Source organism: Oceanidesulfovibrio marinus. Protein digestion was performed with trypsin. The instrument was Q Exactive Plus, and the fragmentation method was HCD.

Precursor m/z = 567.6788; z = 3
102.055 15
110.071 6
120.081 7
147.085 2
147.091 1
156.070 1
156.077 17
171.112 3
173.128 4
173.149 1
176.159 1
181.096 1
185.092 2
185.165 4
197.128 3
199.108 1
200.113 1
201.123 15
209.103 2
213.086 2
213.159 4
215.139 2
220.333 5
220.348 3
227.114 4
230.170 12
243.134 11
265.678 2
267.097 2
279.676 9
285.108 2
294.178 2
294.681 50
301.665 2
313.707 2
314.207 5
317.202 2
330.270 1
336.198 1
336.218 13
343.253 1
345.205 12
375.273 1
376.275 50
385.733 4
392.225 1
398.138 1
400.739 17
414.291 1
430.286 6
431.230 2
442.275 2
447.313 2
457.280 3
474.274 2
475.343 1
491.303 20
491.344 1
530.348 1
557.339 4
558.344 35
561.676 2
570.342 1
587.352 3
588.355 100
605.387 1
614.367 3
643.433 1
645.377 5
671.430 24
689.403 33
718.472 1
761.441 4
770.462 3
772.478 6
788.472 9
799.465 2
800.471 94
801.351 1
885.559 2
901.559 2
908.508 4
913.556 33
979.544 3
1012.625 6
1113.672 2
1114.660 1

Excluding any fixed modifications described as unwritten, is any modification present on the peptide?
Yes, this peptide carries a TMT 6/10/11-plex tag on the N-terminus and a TMT 6/10/11-plex tag on K11.

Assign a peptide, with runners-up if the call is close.
(tmt)-SLQLEIVTPDK(tmt)
P(correct): 0.99

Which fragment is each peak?
- Imm-E, 102.055
- TP-CO internal, 171.112
- VT-CO internal, 173.128
- TP-H2O internal, 181.096
- PD-CO internal, 185.092
- IV-CO internal, 185.165
- TP internal, 199.108
- VT internal, 201.123
- PD internal, 213.086
- IV internal, 213.159
- LE-CO internal, 215.139
- tag ion, 230.170
- LE internal, 243.134
- y3^2, 294.681
- IVT internal, 314.207
- b1, 317.202
- y4-H2O^2, 336.198
- y4^2, 345.205
- y1, 376.275
- y5-H2O^2, 385.733
- b2, 430.286
- y6-H2O^2, 442.275
- y2-NH3, 474.274
- y2, 491.303
- a3, 530.348
- b3, 558.344
- parent-H2O^3, 561.676
- y3-H2O, 570.342
- y3, 588.355
- a4, 643.433
- b4, 671.430
- y4, 689.403
- y5-H2O, 770.462
- a5, 772.478
- y5, 788.472
- b5, 800.471
- a6, 885.559
- y6, 901.559
- b6, 913.556
- b7, 1012.625
- b8, 1113.672

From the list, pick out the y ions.
y1, y2, y3, y4, y5 and y6.

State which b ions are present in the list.
b1, b2, b3, b4, b5, b6, b7 and b8.